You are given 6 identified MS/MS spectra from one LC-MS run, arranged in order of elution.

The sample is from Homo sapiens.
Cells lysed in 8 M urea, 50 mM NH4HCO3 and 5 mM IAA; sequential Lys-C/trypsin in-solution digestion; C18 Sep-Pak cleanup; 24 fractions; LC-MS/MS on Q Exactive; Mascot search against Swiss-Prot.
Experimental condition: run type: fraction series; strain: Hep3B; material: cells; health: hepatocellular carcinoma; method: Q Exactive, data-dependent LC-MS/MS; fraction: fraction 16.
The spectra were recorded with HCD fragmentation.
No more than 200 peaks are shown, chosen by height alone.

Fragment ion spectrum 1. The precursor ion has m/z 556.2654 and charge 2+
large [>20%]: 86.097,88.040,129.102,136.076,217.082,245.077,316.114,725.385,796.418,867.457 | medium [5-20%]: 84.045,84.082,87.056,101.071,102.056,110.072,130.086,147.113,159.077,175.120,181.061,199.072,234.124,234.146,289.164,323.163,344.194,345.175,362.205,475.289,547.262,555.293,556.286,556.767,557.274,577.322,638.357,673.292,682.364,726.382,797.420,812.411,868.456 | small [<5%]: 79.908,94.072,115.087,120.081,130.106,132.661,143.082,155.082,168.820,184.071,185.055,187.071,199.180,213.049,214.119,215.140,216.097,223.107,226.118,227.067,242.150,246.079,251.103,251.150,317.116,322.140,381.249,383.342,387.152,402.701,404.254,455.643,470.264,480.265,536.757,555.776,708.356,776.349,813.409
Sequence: DEAASYIQSK
Estimated probability: 99%
Interpreted peaks: 147.113 y1, 234.146 y2, 362.205 y3, 475.289 y4, 638.357 y5, 725.385 y6, 796.418 y7, 867.457 y8, 245.077 b2, 316.114 b3, 387.152 b4, 129.102 y1-18, 130.086 y1-17, 344.194 y3-18, 345.175 y3-17, 708.356 y6-17, 227.067 b2-18, 88.040 a1, 217.082 a2, 547.262 p-18^2, 115.087 int. AA-28, 143.082 int. AA, 159.077 int. AS, 216.097 int. QS, 223.107 int. SY-28, 242.150 int. IQ, 251.103 int. SY, 322.140 int. ASY, 84.045 imm. E-18, 84.082 imm. K-17, 86.097 imm. L/I, 101.071 imm. Q, 102.056 imm. E, 136.076 imm. Y, 130.106 y1-18 13C, 246.079 b2 13C, 317.116 b3 13C, 726.382 y6 13C, 797.420 y7 13C, 868.456 y8 13C

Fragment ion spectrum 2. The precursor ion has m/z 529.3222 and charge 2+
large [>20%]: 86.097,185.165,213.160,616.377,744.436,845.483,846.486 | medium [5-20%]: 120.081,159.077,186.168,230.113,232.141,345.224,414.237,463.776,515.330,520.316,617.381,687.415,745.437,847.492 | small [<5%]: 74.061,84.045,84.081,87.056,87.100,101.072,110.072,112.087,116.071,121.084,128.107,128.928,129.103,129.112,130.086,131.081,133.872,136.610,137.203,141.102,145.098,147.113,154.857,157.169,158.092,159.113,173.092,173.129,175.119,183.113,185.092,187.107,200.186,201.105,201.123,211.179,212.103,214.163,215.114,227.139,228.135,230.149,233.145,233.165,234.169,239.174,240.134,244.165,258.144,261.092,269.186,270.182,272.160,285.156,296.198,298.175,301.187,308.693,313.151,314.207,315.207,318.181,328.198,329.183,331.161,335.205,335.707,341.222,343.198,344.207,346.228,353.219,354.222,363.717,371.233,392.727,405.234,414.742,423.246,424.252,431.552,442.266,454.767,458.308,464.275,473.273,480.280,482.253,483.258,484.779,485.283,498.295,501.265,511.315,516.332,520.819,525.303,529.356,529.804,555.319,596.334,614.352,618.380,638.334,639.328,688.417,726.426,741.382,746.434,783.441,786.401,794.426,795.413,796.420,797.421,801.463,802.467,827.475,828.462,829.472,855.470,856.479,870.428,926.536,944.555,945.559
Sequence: LVTGATGLLGR
Estimated probability: 99%
Interpreted peaks: 175.119 y1, 232.141 y2, 345.224 y3, 458.308 y4, 515.330 y5, 616.377 y6, 308.693 y6^2, 687.415 y7, 744.436 y8, 845.483 y9, 423.246 y9^2, 944.555 y10, 213.160 b2, 314.207 b3, 371.233 b4, 442.266 b5, 158.092 y1-17, 215.114 y2-17, 328.198 y3-17, 335.205 y7-18^2, 726.426 y8-18, 363.717 y8-18^2, 827.475 y9-18, 828.462 y9-17, 414.237 y9-18^2, 926.536 y10-18, 463.776 y10-18^2, 296.198 b3-18, 353.219 b4-18, 525.303 b6-18, 185.165 a2, 520.316 p-18^2, 131.081 int. TG-28, 145.098 int. AT-28, 159.077 int. TG, 173.092 int. AT, 173.129 int. VT-28, 183.113 int. VT-18, 201.123 int. VT, 212.103 int. TGA-18, 230.113 int. TGA, 240.134 int. VTG-18, 258.144 int. VTG, 272.160 int. TGL, 329.183 int. VTGA, 331.161 int. TGAT, 343.198 int. ATGL, 74.061 imm. T, 86.097 imm. L/I, 112.087 imm. R-17, 87.100 imm. L/I 13C, 186.168 a2 13C, 214.163 b2 13C, 233.145 y2 13C, 315.207 b3 13C, 335.707 y7-18^2 13C, 346.228 y3 13C, 354.222 b4-18 13C, 414.742 y9-18^2 13C, 464.275 y10-18^2 13C, 516.332 y5 13C, 520.819 p-18^2 13C, 617.381 y6 13C, 618.380 y6 13C2, 688.417 y7 13C, 745.437 y8 13C, 746.434 y8 13C2, 829.472 y9-17 13C, 846.486 y9 13C, 847.492 y9 13C2, 945.559 y10 13C

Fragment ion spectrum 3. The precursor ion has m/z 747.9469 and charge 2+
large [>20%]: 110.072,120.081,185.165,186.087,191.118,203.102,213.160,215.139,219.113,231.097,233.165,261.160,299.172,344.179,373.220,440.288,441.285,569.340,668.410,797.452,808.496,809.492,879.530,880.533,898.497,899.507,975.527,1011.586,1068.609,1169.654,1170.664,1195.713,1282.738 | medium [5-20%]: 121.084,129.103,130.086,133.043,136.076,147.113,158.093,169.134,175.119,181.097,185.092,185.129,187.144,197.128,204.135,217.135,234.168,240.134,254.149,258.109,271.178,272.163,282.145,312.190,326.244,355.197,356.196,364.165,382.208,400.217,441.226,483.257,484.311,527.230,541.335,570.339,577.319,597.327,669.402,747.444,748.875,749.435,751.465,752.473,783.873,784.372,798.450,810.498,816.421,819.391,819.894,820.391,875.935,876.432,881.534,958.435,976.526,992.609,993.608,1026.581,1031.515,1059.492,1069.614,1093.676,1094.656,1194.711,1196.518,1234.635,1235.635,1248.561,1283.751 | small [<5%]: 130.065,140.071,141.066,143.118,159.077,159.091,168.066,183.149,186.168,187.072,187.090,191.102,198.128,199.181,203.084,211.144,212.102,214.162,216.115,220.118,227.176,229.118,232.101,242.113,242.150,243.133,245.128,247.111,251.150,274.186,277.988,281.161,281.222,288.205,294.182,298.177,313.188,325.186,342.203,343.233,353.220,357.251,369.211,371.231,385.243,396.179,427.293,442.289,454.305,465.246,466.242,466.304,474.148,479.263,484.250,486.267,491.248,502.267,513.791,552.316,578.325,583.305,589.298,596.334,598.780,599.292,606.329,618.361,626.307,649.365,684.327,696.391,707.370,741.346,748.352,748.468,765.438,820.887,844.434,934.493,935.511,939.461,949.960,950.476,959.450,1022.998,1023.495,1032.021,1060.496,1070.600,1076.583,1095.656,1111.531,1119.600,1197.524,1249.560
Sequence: VLLTGLTEVPVPTR
Estimated probability: 99%
Interpreted peaks: 175.119 y1, 373.220 y3, 569.340 y5, 668.410 y6, 797.452 y7, 898.497 y8, 1011.586 y9, 1068.609 y10, 1169.654 y11, 1282.738 y12, 213.160 b2, 326.244 b3, 427.293 b4, 484.311 b5, 158.093 y1-17, 356.196 y3-17, 552.316 y5-17, 466.304 b5-18, 185.165 a2, 254.149 int. LTG-18, 272.163 int. LTG, 294.182 int. PVP, 298.177 int. VPT, 344.179 int. LTE, 385.243 int. LLTG, 186.168 a2 13C, 214.162 b2 13C, 570.339 y5 13C, 798.450 y7 13C, 899.507 y8 13C, 1069.614 y10 13C, 1170.664 y11 13C, 1283.751 y12 13C

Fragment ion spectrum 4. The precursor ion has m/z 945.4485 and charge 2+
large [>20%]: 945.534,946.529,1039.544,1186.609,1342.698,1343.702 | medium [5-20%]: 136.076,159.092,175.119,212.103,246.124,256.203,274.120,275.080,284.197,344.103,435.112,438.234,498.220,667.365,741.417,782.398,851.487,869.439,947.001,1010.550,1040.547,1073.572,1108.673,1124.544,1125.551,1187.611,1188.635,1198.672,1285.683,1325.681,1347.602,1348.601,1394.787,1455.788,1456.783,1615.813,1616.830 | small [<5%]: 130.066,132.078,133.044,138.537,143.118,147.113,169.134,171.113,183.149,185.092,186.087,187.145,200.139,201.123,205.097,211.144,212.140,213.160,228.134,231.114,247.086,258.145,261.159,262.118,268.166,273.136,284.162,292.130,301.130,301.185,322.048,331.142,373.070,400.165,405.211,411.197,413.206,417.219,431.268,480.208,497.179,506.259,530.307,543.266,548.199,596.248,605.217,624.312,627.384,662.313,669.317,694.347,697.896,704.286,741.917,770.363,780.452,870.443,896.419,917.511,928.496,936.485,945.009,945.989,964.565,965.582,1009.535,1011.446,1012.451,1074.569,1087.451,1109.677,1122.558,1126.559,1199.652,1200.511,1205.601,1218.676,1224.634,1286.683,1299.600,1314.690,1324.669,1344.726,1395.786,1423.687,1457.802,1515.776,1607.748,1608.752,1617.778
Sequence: NC[Carbamidomethyl]C[Carbamidomethyl]LGVFGLSLYTTER
Estimated probability: 99%
Interpreted peaks: 175.119 y1, 405.211 y3, 506.259 y4, 669.317 y5, 782.398 y6, 869.439 y7, 1039.544 y9, 1186.609 y10, 1285.683 y11, 1342.698 y12, 1455.788 y13, 1615.813 y14, 275.080 b2, 435.112 b3, 548.199 b4, 605.217 b5, 704.286 b6, 1325.681 y12-17, 247.086 a2, 258.145 int. GLS, 331.142 int. C[Carbamidomethyl]LG, 133.044 imm. C(cam), 136.076 imm. Y, 870.443 y7 13C, 1040.547 y9 13C, 1187.611 y10 13C, 1286.683 y11 13C, 1343.702 y12 13C, 1456.783 y13 13C

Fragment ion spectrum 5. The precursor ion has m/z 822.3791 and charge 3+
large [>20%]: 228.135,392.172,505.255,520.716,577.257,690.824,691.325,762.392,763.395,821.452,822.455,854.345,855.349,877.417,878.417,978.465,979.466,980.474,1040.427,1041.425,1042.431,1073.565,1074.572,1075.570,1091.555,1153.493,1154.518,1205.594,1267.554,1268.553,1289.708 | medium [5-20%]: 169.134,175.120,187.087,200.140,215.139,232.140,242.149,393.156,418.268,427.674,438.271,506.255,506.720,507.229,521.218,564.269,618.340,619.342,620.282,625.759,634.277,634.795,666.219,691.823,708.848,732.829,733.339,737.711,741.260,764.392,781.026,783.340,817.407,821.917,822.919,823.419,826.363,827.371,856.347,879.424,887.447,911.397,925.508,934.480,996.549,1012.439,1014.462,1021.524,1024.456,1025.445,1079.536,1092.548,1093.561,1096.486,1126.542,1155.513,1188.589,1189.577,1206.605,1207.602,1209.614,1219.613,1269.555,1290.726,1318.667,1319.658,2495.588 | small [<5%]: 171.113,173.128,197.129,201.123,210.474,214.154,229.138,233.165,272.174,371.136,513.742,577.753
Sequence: [Acetyl]-C[Carbamidomethyl]DMRENLWLNLTDGSILC[Carbamidomethyl]GR
Estimated probability: 90%
Interpreted peaks: 175.120 y1, 232.140 y2, 392.172 y3, 505.255 y4, 618.340 y5, 762.392 y7, 877.417 y8, 978.465 y9, 1091.555 y10, 1205.594 y11, 1318.667 y12, 506.255 y4 13C, 619.342 y5 13C, 763.395 y7 13C, 764.392 y7 13C2, 878.417 y8 13C, 879.424 y8 13C2, 979.466 y9 13C, 980.474 y9 13C2, 1206.605 y11 13C, 1207.602 y11 13C2

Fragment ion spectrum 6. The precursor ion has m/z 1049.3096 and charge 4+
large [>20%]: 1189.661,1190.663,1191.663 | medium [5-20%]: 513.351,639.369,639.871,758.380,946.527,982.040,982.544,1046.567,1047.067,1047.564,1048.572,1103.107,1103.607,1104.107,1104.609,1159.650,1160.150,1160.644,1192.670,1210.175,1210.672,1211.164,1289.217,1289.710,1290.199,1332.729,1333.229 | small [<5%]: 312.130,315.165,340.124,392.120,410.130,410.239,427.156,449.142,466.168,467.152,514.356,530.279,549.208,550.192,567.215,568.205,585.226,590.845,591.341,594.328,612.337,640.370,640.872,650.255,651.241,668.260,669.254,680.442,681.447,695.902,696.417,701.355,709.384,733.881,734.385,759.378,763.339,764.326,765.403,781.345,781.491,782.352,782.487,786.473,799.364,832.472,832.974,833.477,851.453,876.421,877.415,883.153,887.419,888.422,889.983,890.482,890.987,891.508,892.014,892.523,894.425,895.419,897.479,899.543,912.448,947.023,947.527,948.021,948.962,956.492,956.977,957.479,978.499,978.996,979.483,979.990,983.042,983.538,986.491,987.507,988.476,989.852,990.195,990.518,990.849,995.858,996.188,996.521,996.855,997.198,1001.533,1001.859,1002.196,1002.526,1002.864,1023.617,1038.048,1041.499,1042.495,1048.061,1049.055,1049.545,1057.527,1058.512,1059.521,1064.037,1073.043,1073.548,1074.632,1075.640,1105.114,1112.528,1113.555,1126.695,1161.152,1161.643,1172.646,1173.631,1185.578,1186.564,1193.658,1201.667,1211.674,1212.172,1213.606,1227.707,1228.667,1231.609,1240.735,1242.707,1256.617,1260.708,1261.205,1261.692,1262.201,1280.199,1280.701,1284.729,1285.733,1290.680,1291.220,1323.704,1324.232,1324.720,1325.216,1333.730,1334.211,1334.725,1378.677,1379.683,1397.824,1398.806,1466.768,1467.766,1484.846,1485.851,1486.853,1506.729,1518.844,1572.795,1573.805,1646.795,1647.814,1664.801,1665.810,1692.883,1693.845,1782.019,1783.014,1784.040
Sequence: [Acetyl]-FKGWKVTRKDGNASGTTLLEALDC[Carbamidomethyl]ILPPTRPTDKPLR
Estimated probability: 90%
Interpreted peaks: 513.351 y4, 590.845 y10^2, 639.369 y11^2, 832.472 y14^2, 889.983 y15^2, 946.527 y16^2, 982.040 y17^2, 1046.567 y18^2, 1103.107 y19^2, 1159.650 y20^2, 1210.175 y21^2, 1260.708 y22^2, 1289.217 y23^2, 1332.729 y24^2, 1038.048 y18-17^2, 1201.667 y21-17^2, 1280.199 y23-18^2, 1280.701 y23-17^2, 514.356 y4 13C, 591.341 y10^2 13C, 639.871 y11^2 13C, 640.370 y11^2 13C2, 640.872 y11^2 13C3, 832.974 y14^2 13C, 833.477 y14^2 13C2, 890.482 y15^2 13C, 890.987 y15^2 13C2, 947.023 y16^2 13C, 947.527 y16^2 13C2, 948.021 y16^2 13C3, 982.544 y17^2 13C, 983.042 y17^2 13C2, 983.538 y17^2 13C3, 1047.067 y18^2 13C, 1047.564 y18^2 13C2, 1048.061 y18^2 13C3, 1103.607 y19^2 13C, 1104.107 y19^2 13C2, 1104.609 y19^2 13C3, 1160.150 y20^2 13C, 1160.644 y20^2 13C2, 1161.152 y20^2 13C3, 1210.672 y21^2 13C, 1211.164 y21^2 13C2, 1211.674 y21^2 13C3, 1261.205 y22^2 13C, 1289.710 y23^2 13C, 1333.229 y24^2 13C, 1333.730 y24^2 13C2
Probably co-isolated: SVQPTVSLGGFEITPPVVLR, charge 2, m/z 1048.59; its peaks: 315.165 b3, 612.337 b6, 680.442 y6, 781.491 y7, 1023.617 y9, 1227.707 y11, 1284.729 y12, 1397.824 y13, 1484.846 y14, 1782.019 y17